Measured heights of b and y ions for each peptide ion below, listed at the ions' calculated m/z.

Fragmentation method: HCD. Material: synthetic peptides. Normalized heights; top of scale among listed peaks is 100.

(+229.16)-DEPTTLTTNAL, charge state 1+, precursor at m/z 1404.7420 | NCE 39
[345.197,96] b1,
[474.240,100] b2,
[571.292,19] b3,
[672.340,27] b4,
[773.388,38] b5,
[886.472,16] b6,
[987.520,7] b7,
[1088.567,2] b8,
[1202.610,4] b9,
[1273.647,1] b10

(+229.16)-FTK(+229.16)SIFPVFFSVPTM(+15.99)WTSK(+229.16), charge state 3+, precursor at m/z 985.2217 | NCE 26
[376.276,8] y1,
[449.239,5] y5++,
[463.308,13] y2,
[518.334,15] b5++,
[548.289,92] y7++,
[564.355,15] y3,
[591.868,38] b6++,
[597.823,13] y8++,
[640.394,5] b7++,
[689.929,41] b8++,
[750.435,18] y4,
[763.463,54] b9++,
[836.997,46] b10++,
[880.513,77] b11++,
[897.470,5] y5,
[930.047,62] b12++,
[998.518,5] y6,
[1029.097,3] b14++,
[1035.660,8] b5,
[1095.571,100] y7,
[1182.729,13] b6,
[1194.639,5] y8,
[1195.655,3] b16++,
[1281.671,5] y9,
[1378.850,3] b8,
[1428.740,3] y10,
[1859.087,3] b12

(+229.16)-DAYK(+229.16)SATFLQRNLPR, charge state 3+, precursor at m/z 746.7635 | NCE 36
[175.119,79] y1,
[272.172,64] y2,
[328.204,7] y5++,
[345.197,71] b1,
[385.256,21] y3,
[416.234,29] b2,
[468.781,21] b4++,
[499.299,36] y4,
[512.297,29] b5++,
[522.309,14] y8++,
[547.816,29] b6++,
[572.833,7] y9++,
[579.298,14] b3,
[598.340,36] b7++,
[608.352,14] y10++,
[651.867,14] y11++,
[655.400,7] y5,
[671.874,36] b8++,
[728.416,43] b9++,
[792.445,21] b10++,
[830.496,7] y12++,
[870.496,43] b11++,
[912.028,7] y13++,
[927.517,21] b12++,
[947.547,64] y14++,
[984.059,14] b13++,
[1023.588,7] b5,
[1032.586,100] b14++

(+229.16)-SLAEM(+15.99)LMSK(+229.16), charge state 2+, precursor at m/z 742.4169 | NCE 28
[317.202,72] b1,
[376.276,79] y1,
[430.286,90] b2,
[463.308,96] y2,
[501.323,73] b3,
[584.319,5] y8++,
[594.348,80] y3,
[630.366,100] b4,
[707.432,55] y4,
[777.401,24] b5,
[854.468,28] y5,
[890.485,21] b6,
[983.510,20] y6,
[1021.526,19] b7,
[1054.547,18] y7,
[1108.558,13] b8,
[1167.631,11] y8